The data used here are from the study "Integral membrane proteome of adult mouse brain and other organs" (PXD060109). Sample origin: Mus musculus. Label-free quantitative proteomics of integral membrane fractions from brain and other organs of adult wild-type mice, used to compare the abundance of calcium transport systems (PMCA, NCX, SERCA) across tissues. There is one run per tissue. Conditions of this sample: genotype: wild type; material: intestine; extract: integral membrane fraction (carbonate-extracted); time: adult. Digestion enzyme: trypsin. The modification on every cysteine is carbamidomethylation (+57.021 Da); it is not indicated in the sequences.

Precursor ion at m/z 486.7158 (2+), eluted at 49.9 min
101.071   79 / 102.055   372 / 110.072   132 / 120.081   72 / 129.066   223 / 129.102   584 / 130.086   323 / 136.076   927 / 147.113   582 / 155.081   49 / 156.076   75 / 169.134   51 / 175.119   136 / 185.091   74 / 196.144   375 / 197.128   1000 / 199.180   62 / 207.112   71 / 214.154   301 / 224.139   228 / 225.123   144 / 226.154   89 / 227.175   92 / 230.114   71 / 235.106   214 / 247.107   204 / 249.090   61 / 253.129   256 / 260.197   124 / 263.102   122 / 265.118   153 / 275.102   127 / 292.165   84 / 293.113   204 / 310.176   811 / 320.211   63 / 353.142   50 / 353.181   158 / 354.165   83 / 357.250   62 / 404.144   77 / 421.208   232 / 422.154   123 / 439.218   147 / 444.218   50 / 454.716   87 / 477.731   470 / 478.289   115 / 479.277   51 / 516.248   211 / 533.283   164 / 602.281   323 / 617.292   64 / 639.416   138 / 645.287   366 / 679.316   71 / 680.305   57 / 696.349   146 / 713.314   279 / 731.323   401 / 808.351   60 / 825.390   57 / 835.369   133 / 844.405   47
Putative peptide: M(ox)EYFRPN
Certainty: 75%
Precursor neutral mass: 971.417 Da
What each peak is: 136.076 -> imm(Y); 102.055 -> imm(E); 516.248 -> y4-NH3; 533.283 -> y4; 696.349 -> y5; 454.716 -> precursor-CH4SO++; 120.081 -> imm(F); 230.114 -> y2; 679.316 -> y5-NH3; 249.090 -> a2; 808.351 -> y6-NH3; 825.390 -> y6